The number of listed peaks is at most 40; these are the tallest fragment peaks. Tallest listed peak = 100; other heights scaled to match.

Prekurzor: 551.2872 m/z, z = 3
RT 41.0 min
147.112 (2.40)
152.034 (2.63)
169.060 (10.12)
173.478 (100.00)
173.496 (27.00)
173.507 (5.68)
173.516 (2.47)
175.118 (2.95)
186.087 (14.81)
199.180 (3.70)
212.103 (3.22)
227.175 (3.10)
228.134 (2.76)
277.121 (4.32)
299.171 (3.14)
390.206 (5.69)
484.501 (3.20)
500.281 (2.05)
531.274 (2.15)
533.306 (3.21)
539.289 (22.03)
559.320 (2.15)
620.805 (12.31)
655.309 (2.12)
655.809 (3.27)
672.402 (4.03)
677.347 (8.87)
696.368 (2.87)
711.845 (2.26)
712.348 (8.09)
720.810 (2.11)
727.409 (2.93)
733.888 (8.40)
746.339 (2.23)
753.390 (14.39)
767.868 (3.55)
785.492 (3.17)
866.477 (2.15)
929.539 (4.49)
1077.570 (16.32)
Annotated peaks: y1 +K = 147.112, y5 = 533.306, y6 +Y = 696.368, y7 +G = 753.390, y8 +I = 866.477, y10 +PN = 1077.570, y10^2+ = 539.289, y11^2+ +M[Dioxidation] = 620.805, y12^2+ +L = 677.347, y13^2+ +I = 733.888, b2 +GQ = 186.087, b3 +I = 299.171, b2-NH3 = 169.060, b6-NH3 = 655.309, internal-ILM[Dioxidation] = 390.206
Candidate peptides: {"GQILM[Dioxidation]PNIGYGSNKK": "probable"}
Modified residues: dioxidation on M5; Elemental formula: C71H118N20O23S; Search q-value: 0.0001; Precursor neutral mass: 1650.840 Da; Residues the ladder does not order: G1-Q2, P6-N7, G11-K14

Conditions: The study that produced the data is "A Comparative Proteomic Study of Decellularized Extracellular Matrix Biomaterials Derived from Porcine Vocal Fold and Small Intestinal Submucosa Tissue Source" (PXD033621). The analysed material came from Sus scrofa. Conditions of this sample: material: small intestinal submucosa; treatment: decellularized (commercial). Digestion protease: trypsin. Measurements were performed with Orbitrap Fusion as the instrument.